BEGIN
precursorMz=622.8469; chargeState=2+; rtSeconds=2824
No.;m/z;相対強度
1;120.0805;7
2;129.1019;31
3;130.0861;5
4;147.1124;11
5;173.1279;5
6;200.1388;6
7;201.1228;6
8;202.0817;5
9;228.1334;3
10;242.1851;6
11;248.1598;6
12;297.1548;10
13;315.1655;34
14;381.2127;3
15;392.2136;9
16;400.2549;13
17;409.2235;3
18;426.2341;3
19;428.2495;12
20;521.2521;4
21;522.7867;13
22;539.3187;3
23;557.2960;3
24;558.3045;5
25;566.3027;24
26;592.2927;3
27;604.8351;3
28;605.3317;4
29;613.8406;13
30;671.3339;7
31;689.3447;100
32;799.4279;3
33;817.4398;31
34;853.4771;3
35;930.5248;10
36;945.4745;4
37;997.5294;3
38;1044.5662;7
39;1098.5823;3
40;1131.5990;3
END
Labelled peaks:
m/z 147.11: y1 +K
m/z 248.16: y2 +T
m/z 392.21: y4 +GS
m/z 521.25: y5 +E
m/z 592.29: y6 +A
m/z 689.34: y7 +P
m/z 817.44: y8 +K
m/z 409.22: y8 2+
m/z 930.52: y9 +L
m/z 1044.57: y10 +N
m/z 522.79: y10 2+
m/z 1131.60: y11 +S
m/z 566.30: y11 2+
m/z 201.12: b2 +LS
m/z 315.17: b3 +N
m/z 428.25: b4 +L
m/z 853.48: b8
m/z 997.53: b10 +GS
m/z 1098.58: b11 +T
m/z 129.10: y1-H2O
m/z 130.09: y1-NH3
m/z 671.33: y7-H2O
m/z 799.43: y8-H2O
m/z 557.30: y11-H2O 2+
m/z 297.15: b3-H2O
m/z 539.32: b5-NH3
m/z 173.13: a2
m/z 400.25: a4
m/z 613.84: prec-H2O 2+
m/z 200.14: int(NL-CO)
m/z 202.08: int(SN)
m/z 228.13: int(NL)
m/z 242.19: int(LK)
m/z 426.23: int(KPAE)
Putative peptide: LSNLKPAEGSTK
Chance of being right: 99%
Other candidates: n/a
Mods: none | Calculated monoisotopic mass: 1243.6772 Da | Share of listed intensity explained: 94% | Bonds covered: 10 of 11 | Neutral mass: 1243.679 Da | Cleavage: one end was not made by the enzyme | Residues whose order the peaks leave open: G9-S10

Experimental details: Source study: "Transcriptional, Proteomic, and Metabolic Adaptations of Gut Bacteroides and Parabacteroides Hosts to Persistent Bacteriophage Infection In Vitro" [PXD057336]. The digestion used trypsin. These are HCD spectra acquired on Orbitrap Exploris 480.